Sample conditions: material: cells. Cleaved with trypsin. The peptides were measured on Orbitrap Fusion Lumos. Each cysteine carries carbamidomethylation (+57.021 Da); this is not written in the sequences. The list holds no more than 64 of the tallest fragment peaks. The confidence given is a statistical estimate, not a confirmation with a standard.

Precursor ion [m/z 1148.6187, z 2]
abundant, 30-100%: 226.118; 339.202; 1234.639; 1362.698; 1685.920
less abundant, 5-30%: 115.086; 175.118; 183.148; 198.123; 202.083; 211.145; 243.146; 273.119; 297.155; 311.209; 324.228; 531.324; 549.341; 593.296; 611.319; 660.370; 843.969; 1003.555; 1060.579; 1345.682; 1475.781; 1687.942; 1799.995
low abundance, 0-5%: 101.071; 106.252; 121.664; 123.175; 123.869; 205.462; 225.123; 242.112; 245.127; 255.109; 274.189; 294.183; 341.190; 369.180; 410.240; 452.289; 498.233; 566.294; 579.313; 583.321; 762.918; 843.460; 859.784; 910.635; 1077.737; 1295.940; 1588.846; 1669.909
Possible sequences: {"NSAPQLPLLQSSGPFVEGSIVR": 0.99}
Formula: C102H166N28O32
Calculated mass: 2295.2223 Da
Precursor error: +0.2 ppm
Share of listed intensity explained: 85%
Observed mass: 2295.223 Da
Labelled peaks: 101.071 immonium Q | 175.118 y1 | 183.148 int. LP-CO | 198.123 int. PQ-CO | 202.083 b2 | 211.145 int. LP | 226.118 int. PQ | 242.112 int. SGP | 245.127 a3 | 255.109 b3-H2O | 273.119 b3 | 274.189 y2 | 297.155 int. APQ | 324.228 int. LPL | 339.202 int. PQL | 410.240 int. APQL | 452.289 int. QLPL | 498.233 b5 | 531.324 y5 | 549.341 int. PQLPL | 583.321 a6 | 593.296 b6-H2O | 611.319 b6 | 660.370 y6 | 843.460 y16^2 | 843.969 y16^2 isotope | 1003.555 y9 | 1060.579 y10 | 1234.639 y12 | 1345.682 y13-NH3 | 1362.698 y13 | 1475.781 y14 | 1588.846 y15 | 1685.920 y16